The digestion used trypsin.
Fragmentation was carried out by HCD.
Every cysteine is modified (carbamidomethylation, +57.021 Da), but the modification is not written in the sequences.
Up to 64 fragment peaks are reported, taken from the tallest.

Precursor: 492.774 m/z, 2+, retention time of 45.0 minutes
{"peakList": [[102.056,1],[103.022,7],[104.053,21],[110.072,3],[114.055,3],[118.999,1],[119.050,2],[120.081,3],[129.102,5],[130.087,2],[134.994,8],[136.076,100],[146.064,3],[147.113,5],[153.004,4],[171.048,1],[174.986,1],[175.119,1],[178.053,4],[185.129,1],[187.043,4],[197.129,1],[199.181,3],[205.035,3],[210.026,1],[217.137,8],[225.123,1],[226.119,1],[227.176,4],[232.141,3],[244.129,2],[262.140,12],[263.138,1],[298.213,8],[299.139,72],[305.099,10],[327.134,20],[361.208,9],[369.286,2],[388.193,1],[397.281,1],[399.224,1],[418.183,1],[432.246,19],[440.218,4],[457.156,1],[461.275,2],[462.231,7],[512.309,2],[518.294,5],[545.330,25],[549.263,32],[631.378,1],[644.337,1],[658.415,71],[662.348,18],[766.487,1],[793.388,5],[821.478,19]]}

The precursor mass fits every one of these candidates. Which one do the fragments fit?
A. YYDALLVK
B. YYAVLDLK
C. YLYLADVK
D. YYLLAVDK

The answer is D, YYLLAVDK. Ion types: b and y; matched: 4 for A, 4 for B, 6 for C and 9 for D.

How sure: 0.99
Fragment assignments: y(1)-H2O at 129.10, y(1)-NH3 at 130.09, immonium Y at 136.08, y(1) at 147.11, int. LA at 185.13, int. LL-CO at 199.18, int. LL at 227.18, y(2)-H2O at 244.13, y(2) at 262.14, int. LLA at 298.21, a(2) at 299.14, b(2) at 327.13, y(3) at 361.21, int. LLAV at 397.28, int. LAVD at 399.22, y(4) at 432.25, b(3) at 440.22, int. YLLA at 461.28, y(5) at 545.33, y(6) at 658.42, y(7) at 821.48